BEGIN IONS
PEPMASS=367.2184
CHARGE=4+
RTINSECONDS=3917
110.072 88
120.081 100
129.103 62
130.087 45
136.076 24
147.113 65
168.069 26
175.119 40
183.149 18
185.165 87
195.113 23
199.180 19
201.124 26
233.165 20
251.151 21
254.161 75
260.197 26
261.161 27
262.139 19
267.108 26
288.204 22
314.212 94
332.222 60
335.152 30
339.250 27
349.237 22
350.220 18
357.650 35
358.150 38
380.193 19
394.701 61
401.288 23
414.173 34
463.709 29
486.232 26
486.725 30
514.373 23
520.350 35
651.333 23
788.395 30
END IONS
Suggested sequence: RPLVVIHELFDK, 90%
Molecular formula: C69H112N18O17
Share of listed intensity explained: 52%
Cleavages seen: 5 of 11
Protein match: Protein HIRA (HIRA, P54198)
Precursor neutral mass: 1464.844 Da
Residues the ladder does not order: R1-P2, L3-I6, E8-F10
Annotation: 110.072 (imm. H), 120.081 (imm. F), 129.103 (y1-H2O), 130.087 (y1-NH3), 147.113 (y1), 175.119 (b3-H2O(2+)), 233.165 (LF-CO internal), 251.151 (IH internal), 254.161 (b2), 261.161 (LF internal), 262.139 (y2), 267.108 (HE internal), 339.250 (a3), 349.237 (b3-H2O), 350.220 (b3-NH3), 380.193 (IHE internal), 394.701 (y6(2+)), 651.333 (y5), 788.395 (y6)

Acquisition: The biological material was derived from Homo sapiens. Conditions of this sample: material: liver tissue; method: LC-MS/MS, Q Exactive HF. The proteins underwent trypsin digestion. Fragmentation was done with HCD.